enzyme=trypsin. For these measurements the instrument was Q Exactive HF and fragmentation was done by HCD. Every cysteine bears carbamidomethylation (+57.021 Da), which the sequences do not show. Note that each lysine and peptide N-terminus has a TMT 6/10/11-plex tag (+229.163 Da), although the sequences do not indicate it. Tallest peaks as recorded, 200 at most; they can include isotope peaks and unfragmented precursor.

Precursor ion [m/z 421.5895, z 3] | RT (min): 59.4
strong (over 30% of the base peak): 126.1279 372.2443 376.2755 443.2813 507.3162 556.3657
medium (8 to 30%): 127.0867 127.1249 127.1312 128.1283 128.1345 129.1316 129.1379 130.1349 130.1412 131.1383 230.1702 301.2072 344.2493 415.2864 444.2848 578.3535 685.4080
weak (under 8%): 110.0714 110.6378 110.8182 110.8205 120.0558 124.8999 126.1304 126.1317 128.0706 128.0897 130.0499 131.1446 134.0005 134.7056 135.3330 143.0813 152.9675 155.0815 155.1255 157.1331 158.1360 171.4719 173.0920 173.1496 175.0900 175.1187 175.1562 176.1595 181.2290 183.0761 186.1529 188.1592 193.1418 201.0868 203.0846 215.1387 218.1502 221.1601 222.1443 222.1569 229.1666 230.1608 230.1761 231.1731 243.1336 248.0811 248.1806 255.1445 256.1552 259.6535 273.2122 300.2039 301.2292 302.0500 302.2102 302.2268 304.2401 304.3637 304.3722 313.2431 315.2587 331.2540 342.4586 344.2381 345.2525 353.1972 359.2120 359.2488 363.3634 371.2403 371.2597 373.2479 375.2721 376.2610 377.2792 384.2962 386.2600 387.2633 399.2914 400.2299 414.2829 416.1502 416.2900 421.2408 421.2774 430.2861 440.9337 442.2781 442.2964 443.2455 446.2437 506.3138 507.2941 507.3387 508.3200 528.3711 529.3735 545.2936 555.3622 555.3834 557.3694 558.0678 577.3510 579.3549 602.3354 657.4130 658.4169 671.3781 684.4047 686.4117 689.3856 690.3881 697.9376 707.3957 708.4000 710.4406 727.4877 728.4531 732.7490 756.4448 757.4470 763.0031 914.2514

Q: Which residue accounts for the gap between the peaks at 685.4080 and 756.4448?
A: The residue matching the gap of 71.0368 is alanine (A), residue mass 71.0371.

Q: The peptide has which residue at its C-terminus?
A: Lysine (K).

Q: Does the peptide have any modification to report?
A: No.

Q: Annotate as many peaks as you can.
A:
- 376.2755: y1 +K
- 507.3162: y2 +M
- 578.3535: y3 +A
- 707.3957: y4 +E
- 301.2072: b1 +A
- 372.2443: b2 +A
- 443.2813: b3 +A
- 556.3657: b4 +L
- 685.4080: b5 +E
- 756.4448: b6 +A
- 359.2488: y1-NH3
- 689.3856: y4-H2O
- 273.2122: a1
- 344.2493: a2
- 415.2864: a3
- 528.3711: a4
- 657.4130: a5
- 728.4531: a6
- 143.0813: internal AA
- 173.0920: internal EA-CO
- 175.0900: internal AM-CO
- 183.0761: internal EA-H2O
- 201.0868: internal EA
- 203.0846: internal AM
- 215.1387: internal LE-CO
- 243.1336: internal LE
- 230.1702: tag ion
- 126.1279: reporter ion
- 126.1304: reporter ion
- 126.1317: reporter ion
- 127.1249: reporter ion
- 127.1312: reporter ion
- 128.1283: reporter ion
- 128.1345: reporter ion
- 129.1316: reporter ion
- 129.1379: reporter ion
- 130.1349: reporter ion
- 130.1412: reporter ion
- 131.1383: reporter ion
- 131.1446: reporter ion
- 231.1731: tag ion isotope
- 302.2102: b1 isotope
- 345.2525: a2 isotope
- 373.2479: b2 isotope
- 377.2792: y1 isotope
- 416.2900: a3 isotope
- 444.2848: b3 isotope
- 508.3200: y2 isotope
- 529.3735: a4 isotope
- 557.3694: b4 isotope
- 579.3549: y3 isotope
- 658.4169: a5 isotope
- 686.4117: b5 isotope
- 690.3881: y4-H2O isotope
- 708.4000: y4 isotope
- 757.4470: b6 isotope

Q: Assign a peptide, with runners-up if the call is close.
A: AAALEAMK - high, 99%